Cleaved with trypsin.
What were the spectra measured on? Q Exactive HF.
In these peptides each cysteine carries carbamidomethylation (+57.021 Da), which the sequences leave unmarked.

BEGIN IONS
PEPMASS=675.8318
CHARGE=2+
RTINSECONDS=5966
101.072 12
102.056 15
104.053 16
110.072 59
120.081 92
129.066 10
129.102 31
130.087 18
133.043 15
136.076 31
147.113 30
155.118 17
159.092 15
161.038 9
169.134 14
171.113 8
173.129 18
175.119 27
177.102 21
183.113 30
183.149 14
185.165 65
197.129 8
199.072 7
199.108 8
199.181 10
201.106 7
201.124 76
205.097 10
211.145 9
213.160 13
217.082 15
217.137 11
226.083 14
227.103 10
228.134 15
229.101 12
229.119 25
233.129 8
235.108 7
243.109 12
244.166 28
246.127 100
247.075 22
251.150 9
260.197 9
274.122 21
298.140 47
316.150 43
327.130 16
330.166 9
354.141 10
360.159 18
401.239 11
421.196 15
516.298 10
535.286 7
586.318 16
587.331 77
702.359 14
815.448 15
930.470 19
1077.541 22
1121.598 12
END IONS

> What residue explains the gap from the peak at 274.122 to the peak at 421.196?
For a gap of 147.074, the match is phenylalanine (F), with residue mass 147.068.

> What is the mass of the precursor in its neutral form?
Taking the proton mass 1.00728 off the m/z and then multiplying by 2 gives 1349.649 Da.

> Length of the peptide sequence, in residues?
Residue count: 11.

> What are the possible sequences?
CLFDLDAPIMR
Estimated confidence: near certain

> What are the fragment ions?
M immonium (104.053), F immonium (120.081), a1+ (133.043), y1+ (175.119), a2+ (246.127), b2+ (274.122), b3+ (421.196), y4+ (516.298), y5+ (587.331), y6+ (702.359), y7+ (815.448), y8+ (930.470), y9+ (1077.541)